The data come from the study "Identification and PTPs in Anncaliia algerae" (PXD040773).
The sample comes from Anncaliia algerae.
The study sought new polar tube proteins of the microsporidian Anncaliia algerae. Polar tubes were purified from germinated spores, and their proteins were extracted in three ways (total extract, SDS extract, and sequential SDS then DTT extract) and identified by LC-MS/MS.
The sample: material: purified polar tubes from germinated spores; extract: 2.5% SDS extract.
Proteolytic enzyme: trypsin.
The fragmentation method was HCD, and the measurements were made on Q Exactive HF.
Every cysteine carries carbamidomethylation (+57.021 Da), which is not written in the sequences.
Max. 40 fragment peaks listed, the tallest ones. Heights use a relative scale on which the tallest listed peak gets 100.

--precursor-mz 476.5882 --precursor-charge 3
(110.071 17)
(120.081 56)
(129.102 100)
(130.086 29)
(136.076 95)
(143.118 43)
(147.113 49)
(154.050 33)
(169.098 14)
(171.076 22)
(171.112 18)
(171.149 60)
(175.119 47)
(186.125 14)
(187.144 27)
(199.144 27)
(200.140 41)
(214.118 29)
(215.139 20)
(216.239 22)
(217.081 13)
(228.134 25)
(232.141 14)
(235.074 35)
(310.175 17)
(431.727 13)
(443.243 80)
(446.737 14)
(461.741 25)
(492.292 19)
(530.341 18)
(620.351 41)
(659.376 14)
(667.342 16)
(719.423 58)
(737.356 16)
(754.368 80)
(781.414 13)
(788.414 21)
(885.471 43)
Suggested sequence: VNITDPEELNKR (99%)
Modifications: none; Elemental formula: C60H102N18O22; Theoretical neutral mass: 1426.7416 Da; Precursor error: +0.8 ppm; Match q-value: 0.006; Species: Anncaliia algerae; Precursor neutral mass: 1426.743 Da
Labelled peaks: y1 +R (175.119), y4 +LNK (530.341), y5 +E (659.376), y6 +E (788.414), y7 +P (885.471), y7^2+ (443.243), b2 +VN (214.118), b3-NH3 (310.175), a2 (186.125)